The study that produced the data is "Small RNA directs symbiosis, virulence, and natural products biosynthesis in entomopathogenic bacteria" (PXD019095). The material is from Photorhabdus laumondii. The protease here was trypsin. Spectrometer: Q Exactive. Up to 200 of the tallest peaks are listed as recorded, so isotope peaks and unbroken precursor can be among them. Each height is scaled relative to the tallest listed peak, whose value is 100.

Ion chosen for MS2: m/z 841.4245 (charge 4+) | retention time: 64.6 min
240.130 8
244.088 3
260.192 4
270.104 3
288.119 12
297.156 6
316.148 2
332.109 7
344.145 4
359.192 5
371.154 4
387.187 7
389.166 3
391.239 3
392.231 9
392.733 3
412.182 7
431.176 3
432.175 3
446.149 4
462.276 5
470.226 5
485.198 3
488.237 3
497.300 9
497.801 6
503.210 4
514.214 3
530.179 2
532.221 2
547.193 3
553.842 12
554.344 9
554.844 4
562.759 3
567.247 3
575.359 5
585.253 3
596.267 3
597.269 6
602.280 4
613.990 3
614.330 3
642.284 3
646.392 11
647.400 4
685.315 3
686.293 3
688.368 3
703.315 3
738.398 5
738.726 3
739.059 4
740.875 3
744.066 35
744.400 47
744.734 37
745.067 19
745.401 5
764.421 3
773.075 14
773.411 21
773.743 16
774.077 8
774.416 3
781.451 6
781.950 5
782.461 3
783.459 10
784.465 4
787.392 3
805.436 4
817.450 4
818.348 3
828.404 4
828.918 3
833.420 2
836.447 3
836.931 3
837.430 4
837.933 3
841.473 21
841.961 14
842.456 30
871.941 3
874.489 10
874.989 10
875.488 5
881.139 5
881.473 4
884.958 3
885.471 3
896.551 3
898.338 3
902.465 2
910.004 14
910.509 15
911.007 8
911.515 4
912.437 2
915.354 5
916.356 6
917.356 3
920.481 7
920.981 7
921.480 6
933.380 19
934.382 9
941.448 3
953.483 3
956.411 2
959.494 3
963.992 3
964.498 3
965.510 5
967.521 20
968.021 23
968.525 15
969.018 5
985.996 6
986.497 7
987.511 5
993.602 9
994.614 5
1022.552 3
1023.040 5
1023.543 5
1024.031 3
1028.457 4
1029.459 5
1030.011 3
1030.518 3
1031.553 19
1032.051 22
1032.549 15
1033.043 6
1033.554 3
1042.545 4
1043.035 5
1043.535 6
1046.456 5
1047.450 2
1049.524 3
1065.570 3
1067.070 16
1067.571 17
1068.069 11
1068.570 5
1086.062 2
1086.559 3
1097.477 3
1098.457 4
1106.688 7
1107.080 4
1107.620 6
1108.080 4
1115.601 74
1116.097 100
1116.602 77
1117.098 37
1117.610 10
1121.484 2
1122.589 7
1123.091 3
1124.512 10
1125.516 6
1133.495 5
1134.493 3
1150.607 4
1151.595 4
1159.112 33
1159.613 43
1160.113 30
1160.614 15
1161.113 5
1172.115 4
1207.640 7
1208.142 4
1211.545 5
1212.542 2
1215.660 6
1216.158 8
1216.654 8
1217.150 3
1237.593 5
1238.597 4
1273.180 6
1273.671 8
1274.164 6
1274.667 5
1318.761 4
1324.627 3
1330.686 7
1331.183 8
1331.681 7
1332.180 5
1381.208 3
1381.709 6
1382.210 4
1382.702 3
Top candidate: VTGETNTDDLSPAQDAWSRPDIPLHALAMLK, confident, 99%
Mods: none | Monoisotopic mass: 3361.6613 Da | Explained intensity: 75% | Protein's organism: Photorhabdus laumondii | Observed mass: 3361.669 Da | Residues the ladder does not order: V1-E4, S18-R19, P20-D21, M29-K31
Peak annotations:
1116.097	y20++ isotope
1116.602	y20++ 2nd isotope
1115.601	y20++
744.400	y20+++ isotope
1159.613	y21++ isotope
1117.098	y20++ 3rd isotope
744.734	y20+++ 2nd isotope
744.066	y20+++
1159.112	y21++
1160.113	y21++ 2nd isotope
968.021	y17++ isotope
1032.051	y18++ isotope
773.411	y21+++ isotope
967.521	y17++
745.067	y20+++ 3rd isotope
1031.553	y18++
933.380	b9
1067.571	y19++ isotope
773.743	y21+++ 2nd isotope
1067.070	y19++
1160.614	y21++ 3rd isotope
968.525	y17++ 2nd isotope
910.509	y16++ isotope
1032.549	y18++ 2nd isotope
773.075	y21+++
910.004	y16++
288.119	internal-TGE
553.842	y10++
1068.069	y19++ 2nd isotope
646.392	y6
874.489	y15++
874.989	y15++ isotope
783.459	y7
392.231	y7++
497.300	y9++
934.382	b9 isotope
993.602	y9
554.344	y10++ isotope
911.007	y16++ 2nd isotope
1216.158	y22++ isotope
1331.183	y24++ isotope
1273.671	y23++ isotope
774.077	y21+++ 3rd isotope
1216.654	y22++ 2nd isotope
1331.681	y24++ 2nd isotope
387.187	b4
1106.688	y10
1330.686	y24++
332.109	internal-TDD
412.182	internal-PAQD
497.801	y9++ isotope
297.156	internal-PAQ
1033.043	y18++ 3rd isotope
1274.164	y23++ 2nd isotope
1381.709	y25++ isotope
781.451	y14++
1273.180	y23++
1215.660	y22++
916.356	b9-NH3
359.192	a4
781.950	y14++ isotope
994.614	y9 isotope
575.359	y5
1023.543	y18-NH3++ isotope
1023.040	y18-NH3++
875.488	y15++ 2nd isotope
969.018	y17++ 3rd isotope
1046.456	b10
1068.570	y19++ 3rd isotope
1133.495	b11
1332.180	y24++ 3rd isotope
1274.667	y23++ 3rd isotope
462.276	y4
1029.459	b10-H2O isotope
470.226	b5-H2O
1107.080	y20-NH3++
911.515	y16++ 3rd isotope
446.149	internal-NTDD
1028.457	b10-H2O
1382.210	y25++ 2nd isotope
602.280	b6
554.844	y10++ 2nd isotope
344.145	internal-DDL
647.400	y6 isotope
1318.761	y12
784.465	y7 isotope
1150.607	y21-NH3++
389.166	internal-TGET
585.253	b6-NH3
488.237	b5
392.733	y7++ isotope
836.931	precursor-H2O++++
391.239	y3
431.176	internal-DDLS
818.348	b8
1217.150	y22++ 3rd isotope
1381.208	y25++
782.461	y14++ 2nd isotope
432.175	internal-TNTD
685.315	b7-H2O
686.293	b7-NH3
1024.031	y18-NH3++ 2nd isotope
917.356	b9-NH3 isotope
1382.702	y25++ 3rd isotope
1022.552	y18-H2O++
896.551	y8
1134.493	b11 isotope
316.148	internal-DLS
1047.450	b10 isotope